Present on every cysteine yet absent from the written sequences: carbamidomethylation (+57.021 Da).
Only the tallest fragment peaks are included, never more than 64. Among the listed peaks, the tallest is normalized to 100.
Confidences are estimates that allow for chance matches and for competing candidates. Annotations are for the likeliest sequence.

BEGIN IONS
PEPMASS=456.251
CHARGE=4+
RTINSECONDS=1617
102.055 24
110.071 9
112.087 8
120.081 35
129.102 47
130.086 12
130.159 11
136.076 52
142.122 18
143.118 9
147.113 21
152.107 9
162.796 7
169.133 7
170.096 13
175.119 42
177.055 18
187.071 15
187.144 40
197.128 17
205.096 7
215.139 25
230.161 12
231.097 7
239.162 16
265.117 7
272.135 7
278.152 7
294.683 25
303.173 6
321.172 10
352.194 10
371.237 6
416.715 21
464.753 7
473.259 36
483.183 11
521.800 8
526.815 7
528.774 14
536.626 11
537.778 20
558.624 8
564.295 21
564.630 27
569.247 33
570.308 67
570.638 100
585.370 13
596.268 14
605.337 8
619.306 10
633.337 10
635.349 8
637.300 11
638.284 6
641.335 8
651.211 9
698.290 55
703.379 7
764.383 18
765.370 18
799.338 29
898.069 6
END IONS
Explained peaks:
175.119,y1
230.161,y3++
294.683,y4++
703.379,y5
352.194,y5++
416.715,y6++
278.152,y6+++
473.259,y7++
537.778,y8++
619.306,y9++
536.626,y12+++
570.308,y13+++
215.139,b2
371.237,b3
585.370,b5
464.753,y7-NH3++
528.774,y8-H2O++
197.128,b2-H2O
187.144,a2
102.055,imm E
112.087,imm R-NH3
136.076,imm Y
570.638,y13+++ isotope
Peptide matches: {"ITRLTYEIEDEKRR": "near certain, 99%"}
Elemental formula: C78H132N24O26 | Matched intensity: 49% | Cleavages seen: 11 of 13 | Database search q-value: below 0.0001 | Protein: Desmoplakin (DSP, P15924) | Location: 1111-1124 | Order taken from the database: L4-T5, K12-R13

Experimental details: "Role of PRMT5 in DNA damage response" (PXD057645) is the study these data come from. Sample origin: Homo sapiens. The study examines PRMT5, a symmetric arginine dimethyltransferase, and its interacting nuclear and mitochondrial proteins in human cells, and evaluates arginine methylation of these partners. Recorded for this sample: treatment: untreated. The digest was prepared with trypsin. Fragmentation was carried out by HCD, with Orbitrap Exploris 240 as the instrument.